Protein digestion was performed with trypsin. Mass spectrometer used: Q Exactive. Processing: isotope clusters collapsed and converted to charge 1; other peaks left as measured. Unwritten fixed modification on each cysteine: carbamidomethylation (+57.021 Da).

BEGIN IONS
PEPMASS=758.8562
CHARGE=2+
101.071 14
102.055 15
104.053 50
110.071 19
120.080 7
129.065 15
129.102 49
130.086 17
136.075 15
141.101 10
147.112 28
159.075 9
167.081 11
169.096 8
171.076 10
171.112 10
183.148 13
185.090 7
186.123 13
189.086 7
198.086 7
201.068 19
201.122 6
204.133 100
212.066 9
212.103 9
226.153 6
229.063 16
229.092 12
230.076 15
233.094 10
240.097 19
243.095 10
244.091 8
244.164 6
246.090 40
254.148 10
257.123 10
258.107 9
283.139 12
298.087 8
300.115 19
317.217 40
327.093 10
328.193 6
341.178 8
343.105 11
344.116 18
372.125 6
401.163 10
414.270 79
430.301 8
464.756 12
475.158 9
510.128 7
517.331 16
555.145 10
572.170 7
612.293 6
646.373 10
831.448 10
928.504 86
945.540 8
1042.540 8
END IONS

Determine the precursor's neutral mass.
1515.698 Da. Working: subtract the proton mass 1.00728 from the m/z, then multiply by 2.

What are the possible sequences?
MNNDNPANESLLGK - 0.99

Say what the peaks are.
imm E at 102.055 | imm M at 104.053 | y1-H2O at 129.102 | y1-NH3 at 130.086 | internal-PA-CO at 141.101 | y1 at 147.112 | internal-PA at 169.096 | internal-LG at 171.112 | y2-H2O at 186.123 | internal-SL at 201.122 | y2 at 204.133 | internal-NP at 212.103 | b2-NH3 at 229.063 | internal-NN at 229.092 | internal-ND at 230.076 | internal-NE at 244.091 | b2 at 246.090 | internal-NPA at 283.139 | y3 at 317.217 | b3-NH3 at 343.105 | internal-NND at 344.116 | y4 at 430.301 | y9^2 at 464.756 | b4 at 475.158 | y5 at 517.331 | b5-NH3 at 572.170 | internal-PANESL at 612.293 | y6 at 646.373 | y8 at 831.448 | y9 at 928.504 | y10 at 1042.540

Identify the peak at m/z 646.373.
m/z 646.373 = y6; the last 6 residues (ESLLGK), charge 1+.

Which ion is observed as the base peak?
You are looking at y2 at m/z 204.133, which corresponds to the last 2 residues (GK), charge 1+.

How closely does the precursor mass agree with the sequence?
Theory gives m/z 758.8567; the error is then -0.6 ppm.